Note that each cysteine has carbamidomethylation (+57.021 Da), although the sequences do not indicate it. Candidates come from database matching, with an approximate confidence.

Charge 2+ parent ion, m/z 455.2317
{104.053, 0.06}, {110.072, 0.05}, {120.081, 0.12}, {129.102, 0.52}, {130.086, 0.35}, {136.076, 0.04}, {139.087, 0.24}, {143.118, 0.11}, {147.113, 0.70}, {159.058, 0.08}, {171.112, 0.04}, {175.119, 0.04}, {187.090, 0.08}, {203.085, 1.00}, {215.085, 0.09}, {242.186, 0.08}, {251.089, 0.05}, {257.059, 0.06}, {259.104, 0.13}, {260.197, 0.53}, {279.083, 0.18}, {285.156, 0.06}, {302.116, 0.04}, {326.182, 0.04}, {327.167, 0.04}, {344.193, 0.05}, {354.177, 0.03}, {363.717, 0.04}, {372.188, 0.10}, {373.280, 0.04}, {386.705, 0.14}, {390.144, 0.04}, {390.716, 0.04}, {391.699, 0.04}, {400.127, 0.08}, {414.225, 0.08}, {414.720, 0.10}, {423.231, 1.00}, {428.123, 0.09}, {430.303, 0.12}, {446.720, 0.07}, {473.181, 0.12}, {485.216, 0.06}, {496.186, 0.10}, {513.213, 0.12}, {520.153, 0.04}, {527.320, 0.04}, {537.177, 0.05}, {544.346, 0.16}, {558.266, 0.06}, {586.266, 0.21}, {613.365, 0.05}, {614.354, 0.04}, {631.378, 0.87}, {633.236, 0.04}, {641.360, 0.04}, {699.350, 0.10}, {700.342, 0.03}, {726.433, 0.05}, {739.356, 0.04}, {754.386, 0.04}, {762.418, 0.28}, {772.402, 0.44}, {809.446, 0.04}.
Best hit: M(ox)MSNGILK
ID confidence: firm
PTMs: oxidation on M1
Molecular formula: C37H68N10O12S2
Calculated mass: 908.4460 Da
Intensity explained: 63%
Bonds covered: 7 of 7
Neutral mass: 908.449 Da
Order not fixed by the main ion series: none
Labelled peaks:
imm M 104.053
y1-H2O+ 129.102
y1-NH3+ 130.086
y1+ 147.113
b2-CH4SO+ 215.085
y2-H2O+ 242.186
a2+ 251.089
internal SNG 259.104
y2+ 260.197
b2+ 279.083
internal NGI 285.156
b3-CH4SO+ 302.116
internal SNGI 372.188
y3+ 373.280
internal MSNG 390.144
precursor-CH4SO++ 423.231
y4+ 430.303
precursor-NH3++ 446.720
b5-CH4SO+ 473.181
b5-NH3+ 520.153
y5-NH3+ 527.320
b5+ 537.177
y5+ 544.346
b6-CH4SO+ 586.266
y6-H2O+ 613.365
y6-NH3+ 614.354
y6+ 631.378
b6-NH3+ 633.236
b7-CH4SO+ 699.350
y7+ 762.418

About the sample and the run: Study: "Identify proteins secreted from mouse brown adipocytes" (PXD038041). The sample analysed here came from Mus musculus. Recorded for this sample: strain: immortalized brown preadipocytes; material: conditioned medium of differentiated brown adipocytes; medium: serum-free medium, 24 h; extract: 3-kDa concentrated secreted proteins, in-gel tryptic digest. Protease for the digest: trypsin. Instrument = Q Exactive.